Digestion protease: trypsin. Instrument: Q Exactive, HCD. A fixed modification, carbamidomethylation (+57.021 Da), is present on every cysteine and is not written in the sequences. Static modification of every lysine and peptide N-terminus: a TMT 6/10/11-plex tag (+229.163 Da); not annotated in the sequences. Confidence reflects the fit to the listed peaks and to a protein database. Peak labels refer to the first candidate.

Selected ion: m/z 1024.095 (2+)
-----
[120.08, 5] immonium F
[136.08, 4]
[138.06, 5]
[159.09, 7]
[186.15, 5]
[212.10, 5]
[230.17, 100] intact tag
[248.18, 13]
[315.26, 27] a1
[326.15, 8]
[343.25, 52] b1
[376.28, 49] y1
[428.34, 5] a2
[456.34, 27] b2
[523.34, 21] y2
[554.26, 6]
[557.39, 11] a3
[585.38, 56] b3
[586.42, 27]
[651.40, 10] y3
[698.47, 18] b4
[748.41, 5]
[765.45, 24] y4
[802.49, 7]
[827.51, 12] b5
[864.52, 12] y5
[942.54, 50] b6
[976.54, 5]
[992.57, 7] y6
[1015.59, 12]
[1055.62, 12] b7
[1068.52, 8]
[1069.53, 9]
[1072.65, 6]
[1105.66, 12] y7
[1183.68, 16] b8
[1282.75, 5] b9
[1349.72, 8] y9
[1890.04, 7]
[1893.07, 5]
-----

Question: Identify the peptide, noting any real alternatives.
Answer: LLEIEDLQVNQFK - 0.99

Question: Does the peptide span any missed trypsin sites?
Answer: No missed cleavages.

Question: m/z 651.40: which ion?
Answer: m/z 651.40 corresponds to y3, i.e. the last 3 residues (QFK), charge 1+.

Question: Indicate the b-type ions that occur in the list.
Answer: b1, b2, b3, b4, b5, b6, b7, b8 and b9.